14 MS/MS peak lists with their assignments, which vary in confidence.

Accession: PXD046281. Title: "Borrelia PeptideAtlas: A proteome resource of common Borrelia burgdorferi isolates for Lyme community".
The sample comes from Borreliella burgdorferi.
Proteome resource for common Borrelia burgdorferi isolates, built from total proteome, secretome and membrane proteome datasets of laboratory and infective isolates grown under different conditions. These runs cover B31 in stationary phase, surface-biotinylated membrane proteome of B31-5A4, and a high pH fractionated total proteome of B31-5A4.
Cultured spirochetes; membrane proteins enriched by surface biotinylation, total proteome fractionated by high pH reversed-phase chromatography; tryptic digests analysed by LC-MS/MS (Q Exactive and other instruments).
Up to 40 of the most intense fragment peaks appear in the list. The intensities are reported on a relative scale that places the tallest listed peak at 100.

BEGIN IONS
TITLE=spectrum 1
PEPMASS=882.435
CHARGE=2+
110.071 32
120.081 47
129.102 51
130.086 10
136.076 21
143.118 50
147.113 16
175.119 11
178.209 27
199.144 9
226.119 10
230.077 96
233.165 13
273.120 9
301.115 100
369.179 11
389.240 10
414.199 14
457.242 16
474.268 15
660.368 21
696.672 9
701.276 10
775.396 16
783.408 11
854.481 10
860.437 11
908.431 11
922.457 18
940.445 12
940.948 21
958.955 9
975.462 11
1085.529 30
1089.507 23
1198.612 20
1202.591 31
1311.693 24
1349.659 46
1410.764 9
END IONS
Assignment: unknown
Precursor neutral mass: 1762.855 Da

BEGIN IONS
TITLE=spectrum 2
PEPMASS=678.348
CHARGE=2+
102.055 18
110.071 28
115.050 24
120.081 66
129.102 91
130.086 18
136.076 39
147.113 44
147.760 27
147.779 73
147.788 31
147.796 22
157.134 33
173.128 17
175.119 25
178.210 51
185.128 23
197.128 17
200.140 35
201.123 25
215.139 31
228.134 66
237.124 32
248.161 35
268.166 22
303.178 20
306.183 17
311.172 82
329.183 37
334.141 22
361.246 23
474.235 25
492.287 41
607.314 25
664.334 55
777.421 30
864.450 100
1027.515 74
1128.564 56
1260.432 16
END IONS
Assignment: (+42.01)-AITYSIGDMLTK isolated at M+1
Estimated probability: 99%
Precursor neutral mass: 1354.681 Da (M+1 peak)
Ion assignments: 147.113 [y1]; 248.161 [y2]; 361.246 [y3]; 492.287 [y4]; 607.314 [y5]; 664.334 [y6]; 777.421 [y7]; 864.450 [y8]; 1027.515 [y9]; 1128.564 [y10]; 129.102 [y1-18]; 130.086 [y1-17]; 136.076 [imm. Y]

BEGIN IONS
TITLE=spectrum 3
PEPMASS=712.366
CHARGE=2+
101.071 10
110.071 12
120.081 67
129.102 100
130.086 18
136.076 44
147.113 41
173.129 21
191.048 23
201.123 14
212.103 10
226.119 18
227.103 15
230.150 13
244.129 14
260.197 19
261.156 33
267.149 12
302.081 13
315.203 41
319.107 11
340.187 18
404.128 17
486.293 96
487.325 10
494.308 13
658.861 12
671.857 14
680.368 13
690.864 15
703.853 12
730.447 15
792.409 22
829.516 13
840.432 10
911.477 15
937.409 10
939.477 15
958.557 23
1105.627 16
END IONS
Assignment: (+42.01)-M(+15.99)Q(+0.98)FEVKDLINK
Estimated probability: 75%
Next best: (+42.01)-M(+15.99)QFEVKDLINK isolated at M+1 (15%)
A deamidated peptide is hard to tell from a heavier isotope of the unmodified one.
Precursor neutral mass: 1422.717 Da
Ion assignments, taking the likeliest candidate: 147.113 [y1]; 261.156 [y2]; 487.325 [y4]; 730.447 [y6]; 829.516 [y7]; 958.557 [y8]; 1105.627 [y9]; 129.102 [y1-18]; 130.086 [y1-17]; 244.129 [y2-17]; 680.368 [parent-64^2]; 703.853 [parent-17^2]; 120.081 [imm. F]

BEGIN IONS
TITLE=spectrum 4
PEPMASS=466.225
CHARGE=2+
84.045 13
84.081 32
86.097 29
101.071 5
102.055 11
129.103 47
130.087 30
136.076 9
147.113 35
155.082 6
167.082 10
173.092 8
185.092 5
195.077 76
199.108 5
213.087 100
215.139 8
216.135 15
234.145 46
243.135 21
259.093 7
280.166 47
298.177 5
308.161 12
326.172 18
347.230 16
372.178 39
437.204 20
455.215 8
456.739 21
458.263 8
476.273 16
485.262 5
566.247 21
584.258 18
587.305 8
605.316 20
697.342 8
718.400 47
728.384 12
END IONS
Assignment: (+42.01)-ISNPEN(+0.98)SK
Estimated probability: 55%
Next best: (+42.01)-ISN(+0.98)PENSK (35%)
The peaks do not settle the modification site.
Precursor neutral mass: 930.435 Da
Ion assignments, taking the likeliest candidate: 147.113 [y1]; 234.145 [y2]; 243.135 [b2]; 129.103 [y1-18]; 130.087 [y1-17]; 216.135 [y2-18]; 437.204 [b4-17]; 566.247 [b5-17]; 215.139 [a2]; 84.045 [imm. E-18]; 84.081 [imm. K-17]; 86.097 [imm. L/I]; 102.055 [imm. E]

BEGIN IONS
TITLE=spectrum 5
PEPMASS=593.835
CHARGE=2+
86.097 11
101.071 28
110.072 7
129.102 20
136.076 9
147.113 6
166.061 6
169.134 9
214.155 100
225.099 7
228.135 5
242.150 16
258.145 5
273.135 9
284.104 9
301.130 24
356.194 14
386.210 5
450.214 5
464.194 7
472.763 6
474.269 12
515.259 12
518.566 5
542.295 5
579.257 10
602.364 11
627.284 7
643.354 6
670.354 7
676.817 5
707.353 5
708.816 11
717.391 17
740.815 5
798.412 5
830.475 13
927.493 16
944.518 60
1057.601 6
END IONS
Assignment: QINTLNLELK isolated at M+1
Estimated probability: 50%
Next best: QIN(+0.98)TLNLELK (20%); QINTLN(+0.98)LELK (15%)
Precursor neutral mass: 1185.655 Da (M+1 peak)
Ion assignments, taking the likeliest candidate: 147.113 [y1]; 830.475 [y7]; 944.518 [y8]; 472.763 [y8^2]; 1057.601 [y9]; 242.150 [b2]; 356.194 [b3]; 129.102 [y1-18]; 927.493 [y8-17]; 101.071 [a1]; 214.155 [a2]; 86.097 [imm. L/I]

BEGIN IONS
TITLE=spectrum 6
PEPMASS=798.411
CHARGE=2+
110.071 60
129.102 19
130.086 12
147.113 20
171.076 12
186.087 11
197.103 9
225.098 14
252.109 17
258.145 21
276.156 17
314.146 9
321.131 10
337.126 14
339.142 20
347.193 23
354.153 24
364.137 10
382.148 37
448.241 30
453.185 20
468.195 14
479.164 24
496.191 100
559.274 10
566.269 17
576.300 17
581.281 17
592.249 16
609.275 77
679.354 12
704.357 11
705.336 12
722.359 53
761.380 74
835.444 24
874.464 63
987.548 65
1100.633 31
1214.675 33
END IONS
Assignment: (+42.01)-N(+0.98)SHNIIIGQQTAEK
Estimated probability: 90%
Precursor neutral mass: 1594.807 Da
Ion assignments: 147.113 [y1]; 276.156 [y2]; 347.193 [y3]; 448.241 [y4]; 576.300 [y5]; 704.357 [y6]; 761.380 [y7]; 874.464 [y8]; 987.548 [y9]; 1100.633 [y10]; 1214.675 [y11]; 129.102 [y1-18]; 130.086 [y1-17]; 258.145 [y2-18]; 559.274 [y5-17]; 186.087 [internal GQ]; 197.103 [internal SH-28]; 225.098 [internal SH]; 252.109 [internal HN]; 314.146 [internal GQQ]; 321.131 [internal SHN-18]; 339.142 [internal SHN]; 110.071 [imm. H]

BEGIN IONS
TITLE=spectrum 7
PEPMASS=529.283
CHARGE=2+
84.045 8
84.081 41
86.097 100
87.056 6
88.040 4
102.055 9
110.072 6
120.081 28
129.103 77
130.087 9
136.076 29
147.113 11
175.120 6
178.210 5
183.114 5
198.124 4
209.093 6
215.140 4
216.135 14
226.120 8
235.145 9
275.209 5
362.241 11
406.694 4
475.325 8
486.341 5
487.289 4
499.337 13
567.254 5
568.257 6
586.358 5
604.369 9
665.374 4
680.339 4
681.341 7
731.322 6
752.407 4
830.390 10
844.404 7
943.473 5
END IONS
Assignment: no confident match
Precursor neutral mass: 1056.551 Da

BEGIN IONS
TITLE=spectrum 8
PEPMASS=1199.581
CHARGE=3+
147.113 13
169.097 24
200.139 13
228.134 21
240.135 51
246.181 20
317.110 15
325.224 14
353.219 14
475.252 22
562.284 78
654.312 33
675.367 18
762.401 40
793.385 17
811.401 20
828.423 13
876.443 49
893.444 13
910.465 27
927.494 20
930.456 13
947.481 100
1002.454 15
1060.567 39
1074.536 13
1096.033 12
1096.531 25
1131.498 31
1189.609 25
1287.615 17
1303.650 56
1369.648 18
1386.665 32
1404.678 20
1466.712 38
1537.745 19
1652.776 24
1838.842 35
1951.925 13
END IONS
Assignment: NLANNSTLVM(+15.99)SGSVPAALGEDAYNEIANSISNDVK isolated at M+2
Estimated probability: 99%
Precursor neutral mass: 3595.721 Da (M+2 peak)
Ion assignments: 147.113 [y1]; 246.181 [y2]; 475.252 [y4]; 562.284 [y5]; 675.367 [y6]; 762.401 [y7]; 876.443 [y8]; 947.481 [y9]; 1060.567 [y10]; 1189.609 [y11]; 1303.650 [y12]; 1466.712 [y13]; 1537.745 [y14]; 1652.776 [y15]; 1838.842 [y17]; 1951.925 [y18]; 1096.033 [y21^2]; 228.134 [b2]; 828.423 [b8]; 927.494 [b9]; 1074.536 [b10]; 1404.678 [b14]; 930.456 [y9-17]; 811.401 [b8-17]; 910.465 [b9-17]; 1386.665 [b14-18]; 200.139 [a2]; 169.097 [internal PA]; 240.135 [internal PAA]; 317.110 [internal SND]; 353.219 [internal PAAL]; 1096.531 [y21^2 13C]

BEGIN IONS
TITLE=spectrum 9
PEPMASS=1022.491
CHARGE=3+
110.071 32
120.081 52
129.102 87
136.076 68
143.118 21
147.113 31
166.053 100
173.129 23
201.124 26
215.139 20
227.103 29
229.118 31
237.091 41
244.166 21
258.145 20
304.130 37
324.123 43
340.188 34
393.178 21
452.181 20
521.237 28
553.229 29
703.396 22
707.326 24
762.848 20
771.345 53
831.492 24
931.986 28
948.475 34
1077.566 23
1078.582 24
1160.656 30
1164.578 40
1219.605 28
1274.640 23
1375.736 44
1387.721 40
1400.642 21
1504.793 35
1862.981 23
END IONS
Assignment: unidentified
Precursor neutral mass: 3064.451 Da

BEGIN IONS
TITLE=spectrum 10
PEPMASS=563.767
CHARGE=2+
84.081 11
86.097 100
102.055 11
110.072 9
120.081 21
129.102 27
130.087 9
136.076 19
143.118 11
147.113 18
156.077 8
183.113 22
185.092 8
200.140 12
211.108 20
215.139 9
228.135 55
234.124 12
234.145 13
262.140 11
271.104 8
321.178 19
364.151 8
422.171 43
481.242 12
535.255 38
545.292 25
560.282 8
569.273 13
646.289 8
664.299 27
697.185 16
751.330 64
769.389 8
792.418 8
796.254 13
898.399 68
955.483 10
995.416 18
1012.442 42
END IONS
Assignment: INFSELC(+57.02)DK isolated at M+1
Estimated probability: 99%
Precursor neutral mass: 1125.519 Da (M+1 peak)
Ion assignments: 147.113 [y1]; 262.140 [y2]; 422.171 [y3]; 535.255 [y4]; 664.299 [y5]; 751.330 [y6]; 898.399 [y7]; 1012.442 [y8]; 228.135 [b2]; 129.102 [y1-18]; 130.087 [y1-17]; 646.289 [y5-18]; 995.416 [y8-17]; 211.108 [b2-17]; 200.140 [a2]; 364.151 [internal FSE]; 84.081 [imm. K-17]; 86.097 [imm. L/I]; 102.055 [imm. E]; 120.081 [imm. F]

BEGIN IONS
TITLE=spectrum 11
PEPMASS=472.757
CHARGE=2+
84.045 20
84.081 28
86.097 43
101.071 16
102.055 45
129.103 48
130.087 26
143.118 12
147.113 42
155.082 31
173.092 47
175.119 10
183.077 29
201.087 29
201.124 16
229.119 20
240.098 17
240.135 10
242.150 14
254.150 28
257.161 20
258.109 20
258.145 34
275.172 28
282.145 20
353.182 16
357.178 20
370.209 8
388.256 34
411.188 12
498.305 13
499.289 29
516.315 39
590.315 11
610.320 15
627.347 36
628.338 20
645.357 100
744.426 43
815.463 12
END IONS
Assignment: (+42.01)-SAN(+0.98)LGQALK
Estimated probability: 95%
Precursor neutral mass: 943.499 Da
Ion assignments: 147.113 [y1]; 516.315 [y5]; 744.426 [y7]; 815.463 [y8]; 201.087 [b2]; 129.103 [y1-18]; 130.087 [y1-17]; 499.289 [y5-17]; 183.077 [b2-18]; 411.188 [b4-18]; 102.055 [a1]; 173.092 [a2]; 357.178 [internal AN(+0.98)LG]; 370.209 [internal LGQA]; 84.045 [imm. Q-17]; 84.081 [imm. K-17]; 86.097 [imm. L/I]; 101.071 [imm. Q]

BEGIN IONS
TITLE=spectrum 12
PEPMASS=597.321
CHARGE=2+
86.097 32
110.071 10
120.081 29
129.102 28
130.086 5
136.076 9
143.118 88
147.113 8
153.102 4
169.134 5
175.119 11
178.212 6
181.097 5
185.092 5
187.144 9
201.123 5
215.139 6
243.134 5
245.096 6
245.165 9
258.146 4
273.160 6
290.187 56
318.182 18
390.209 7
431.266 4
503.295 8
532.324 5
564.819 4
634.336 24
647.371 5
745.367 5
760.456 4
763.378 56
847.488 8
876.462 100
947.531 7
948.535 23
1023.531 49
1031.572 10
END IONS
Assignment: not identified
Precursor neutral mass: 1192.627 Da

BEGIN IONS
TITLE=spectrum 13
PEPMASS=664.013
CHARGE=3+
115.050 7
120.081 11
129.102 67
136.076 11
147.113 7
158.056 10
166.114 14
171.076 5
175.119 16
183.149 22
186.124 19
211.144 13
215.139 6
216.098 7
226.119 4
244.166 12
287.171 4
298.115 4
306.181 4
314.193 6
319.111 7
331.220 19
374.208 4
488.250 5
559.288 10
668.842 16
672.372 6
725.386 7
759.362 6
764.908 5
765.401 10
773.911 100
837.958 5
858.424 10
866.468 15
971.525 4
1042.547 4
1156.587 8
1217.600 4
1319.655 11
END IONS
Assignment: not identified
Precursor neutral mass: 1989.017 Da

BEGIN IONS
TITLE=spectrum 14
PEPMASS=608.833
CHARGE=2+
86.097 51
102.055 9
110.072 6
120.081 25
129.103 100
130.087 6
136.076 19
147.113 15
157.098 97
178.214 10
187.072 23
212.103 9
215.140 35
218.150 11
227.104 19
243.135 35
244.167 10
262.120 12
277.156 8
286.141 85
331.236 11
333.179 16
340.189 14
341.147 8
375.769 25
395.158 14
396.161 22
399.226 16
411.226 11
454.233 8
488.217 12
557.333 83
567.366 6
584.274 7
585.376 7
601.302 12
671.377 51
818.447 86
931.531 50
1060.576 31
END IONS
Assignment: (+42.01)-LELFNPEIAK isolated at M+1
Estimated probability: 99%
Precursor neutral mass: 1215.651 Da (M+1 peak)
Ion assignments: 147.113 [y1]; 218.150 [y2]; 331.236 [y3]; 557.333 [y5]; 671.377 [y6]; 818.447 [y7]; 931.531 [y8]; 1060.576 [y9]; 129.103 [y1-18]; 130.087 [y1-17]; 340.189 [internal PEI]; 341.147 [internal NPE]; 411.226 [internal PEIA]; 454.233 [internal NPEI]; 488.217 [internal FNPE]; 86.097 [imm. L/I]; 102.055 [imm. E]; 120.081 [imm. F]